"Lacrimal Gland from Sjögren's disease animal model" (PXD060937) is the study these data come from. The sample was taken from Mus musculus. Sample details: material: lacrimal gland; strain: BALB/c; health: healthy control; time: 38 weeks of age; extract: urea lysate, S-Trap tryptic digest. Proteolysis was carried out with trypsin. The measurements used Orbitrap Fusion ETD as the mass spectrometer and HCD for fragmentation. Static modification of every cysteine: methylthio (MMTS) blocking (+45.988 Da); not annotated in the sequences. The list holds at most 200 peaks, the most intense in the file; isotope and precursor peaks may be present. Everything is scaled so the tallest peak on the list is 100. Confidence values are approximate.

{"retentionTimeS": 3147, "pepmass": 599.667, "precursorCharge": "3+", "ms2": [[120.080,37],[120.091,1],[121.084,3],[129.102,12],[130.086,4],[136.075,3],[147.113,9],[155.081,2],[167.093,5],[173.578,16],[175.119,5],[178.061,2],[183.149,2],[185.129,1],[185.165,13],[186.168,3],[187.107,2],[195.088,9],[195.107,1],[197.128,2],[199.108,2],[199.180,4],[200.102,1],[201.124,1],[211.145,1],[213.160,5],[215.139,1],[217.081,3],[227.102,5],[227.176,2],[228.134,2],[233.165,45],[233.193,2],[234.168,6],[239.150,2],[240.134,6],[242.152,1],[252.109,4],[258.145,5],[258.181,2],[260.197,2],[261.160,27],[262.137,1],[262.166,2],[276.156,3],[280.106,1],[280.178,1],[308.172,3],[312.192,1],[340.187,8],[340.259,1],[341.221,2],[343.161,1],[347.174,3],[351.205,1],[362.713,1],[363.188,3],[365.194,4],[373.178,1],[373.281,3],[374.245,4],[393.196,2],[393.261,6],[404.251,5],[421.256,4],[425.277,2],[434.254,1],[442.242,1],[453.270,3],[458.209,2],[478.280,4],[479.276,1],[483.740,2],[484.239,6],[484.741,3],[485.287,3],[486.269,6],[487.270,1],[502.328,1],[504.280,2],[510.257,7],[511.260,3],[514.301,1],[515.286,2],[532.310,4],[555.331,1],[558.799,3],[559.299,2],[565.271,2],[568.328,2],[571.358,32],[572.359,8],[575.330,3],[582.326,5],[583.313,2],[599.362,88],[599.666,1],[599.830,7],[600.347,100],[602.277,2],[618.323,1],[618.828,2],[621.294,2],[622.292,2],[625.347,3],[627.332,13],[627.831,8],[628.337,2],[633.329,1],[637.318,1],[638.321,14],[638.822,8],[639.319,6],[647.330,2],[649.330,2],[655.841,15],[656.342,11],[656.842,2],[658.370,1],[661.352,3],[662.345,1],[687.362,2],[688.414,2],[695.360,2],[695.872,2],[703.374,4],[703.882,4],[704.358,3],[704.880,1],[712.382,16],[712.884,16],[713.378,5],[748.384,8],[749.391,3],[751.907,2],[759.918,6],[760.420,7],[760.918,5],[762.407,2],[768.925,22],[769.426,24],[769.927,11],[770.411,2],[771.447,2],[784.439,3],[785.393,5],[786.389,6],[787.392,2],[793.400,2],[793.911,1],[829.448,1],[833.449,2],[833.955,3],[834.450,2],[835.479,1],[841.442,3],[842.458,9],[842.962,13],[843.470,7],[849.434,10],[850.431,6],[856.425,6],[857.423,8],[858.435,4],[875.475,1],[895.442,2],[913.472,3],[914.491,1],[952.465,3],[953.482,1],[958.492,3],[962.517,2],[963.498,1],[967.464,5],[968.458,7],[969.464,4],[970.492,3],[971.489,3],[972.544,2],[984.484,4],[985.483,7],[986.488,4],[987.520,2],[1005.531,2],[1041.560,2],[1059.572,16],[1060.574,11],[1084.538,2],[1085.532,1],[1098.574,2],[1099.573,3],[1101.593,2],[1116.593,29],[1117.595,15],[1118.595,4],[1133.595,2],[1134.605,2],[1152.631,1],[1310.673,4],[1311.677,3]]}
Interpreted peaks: y1 = 147.113, y2 = 276.156, y3 = 404.251, y4 = 532.310, y5 = 661.352, y6 = 748.384, y7 = 849.434, y8 = 962.517, y9 = 1059.572, y10 = 1116.593, y10(2+) = 558.799, y11(2+) = 627.332, y12 = 1310.673, y12(2+) = 655.841, y13(2+) = 712.382, y14(2+) = 768.925, y15(2+) = 842.458, b2 = 261.160, b3 = 374.245, b8 = 835.479, y1-H2O = 129.102, y1-NH3 = 130.086, y2-H2O = 258.145, y4-H2O = 514.301, y4-NH3 = 515.286, y9-H2O = 1041.560, y10-H2O = 1098.574, y10-NH3 = 1099.573, y11-H2O(2+) = 618.323, y12-NH3(2+) = 647.330, y13-H2O(2+) = 703.374, y14-H2O(2+) = 759.918, y15-H2O(2+) = 833.449, a2 = 233.165, p(3+) = 599.666, int. GP = 155.081, int. GH-CO = 167.093, int. PL-CO = 183.149, int. GH = 195.088, int. LT-H2O = 197.128, int. IL-CO = 199.180, int. PL = 211.145, int. LT = 215.139, int. SE = 217.081, int. IL = 227.176, int. GHG = 252.109, int. LGH = 308.172, int. PLT = 312.192, int. LGHG = 365.194, int. ILGH = 421.256, imm(F) = 120.080, imm(F) 13C = 121.084, a2 13C = 234.168, b2 13C = 262.166, y10(2+) 13C = 559.299, y11-H2O(2+) 13C = 618.828, y11(2+) 13C = 627.831, y11(2+) 13C2 = 628.337, y12(2+) 13C = 656.342, y12(2+) 13C2 = 656.842, y13-H2O(2+) 13C = 703.882, y13(2+) 13C = 712.884, y6 13C = 749.391, y14-H2O(2+) 13C = 760.420, y14-H2O(2+) 13C2 = 760.918, y14(2+) 13C = 769.426, y14(2+) 13C2 = 769.927, y15-H2O(2+) 13C = 833.955, y15-H2O(2+) 13C2 = 834.450, y15(2+) 13C = 842.962, y15(2+) 13C2 = 843.470, y7 13C = 850.431, y9 13C = 1060.574, y10 13C = 1117.595, y10 13C2 = 1118.595, y12 13C = 1311.677
Proposed peptides: {"LFILGHGPLTSEQKEK": "99%"}
Formula: C82H133N21O24 | Calculated mass: 1795.9832 Da | Share of listed intensity explained: 48% | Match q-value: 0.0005 | Source protein: Odorant-binding protein 1a (Obp1a, Q9D3H2) | Measured neutral mass: 1795.979 Da | Specificity: one end was not made by the enzyme | Order taken from the database: none